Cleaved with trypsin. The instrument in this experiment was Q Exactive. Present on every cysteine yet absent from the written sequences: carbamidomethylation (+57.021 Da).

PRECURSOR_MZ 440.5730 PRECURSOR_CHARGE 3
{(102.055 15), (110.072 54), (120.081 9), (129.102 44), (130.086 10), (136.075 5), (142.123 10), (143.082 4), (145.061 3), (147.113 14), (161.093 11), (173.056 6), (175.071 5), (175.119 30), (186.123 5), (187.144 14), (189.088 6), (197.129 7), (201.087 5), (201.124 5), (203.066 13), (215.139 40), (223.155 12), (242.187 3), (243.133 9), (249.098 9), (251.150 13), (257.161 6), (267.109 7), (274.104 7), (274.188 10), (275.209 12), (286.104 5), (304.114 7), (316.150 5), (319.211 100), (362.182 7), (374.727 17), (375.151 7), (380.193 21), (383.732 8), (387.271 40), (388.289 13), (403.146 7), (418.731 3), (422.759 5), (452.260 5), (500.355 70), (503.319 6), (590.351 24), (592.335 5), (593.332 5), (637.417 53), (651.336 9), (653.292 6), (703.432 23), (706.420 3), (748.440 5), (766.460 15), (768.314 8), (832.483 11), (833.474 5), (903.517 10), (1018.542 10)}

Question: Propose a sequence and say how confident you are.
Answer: ITSDAEISDIKK
Certainty: 99%

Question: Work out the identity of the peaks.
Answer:
imm E	102.055
y1-H2O+	129.102
y1-NH3+	130.086
y1+	147.113
a2+	187.144
b2-H2O+	197.129
b2+	215.139
internal SDA	274.104
y2+	275.209
internal TSD-H2O	286.104
internal TSD	304.114
internal ISD	316.150
internal TSDA	375.151
y3+	388.289
internal SDAE	403.146
y8++	452.260
y4+	503.319
y5+	590.351
y6+	703.432
y7+	832.483
y8+	903.517
y9+	1018.542

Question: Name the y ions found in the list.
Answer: y1, y2, y3, y4, y5, y6, y7, y8 and y9.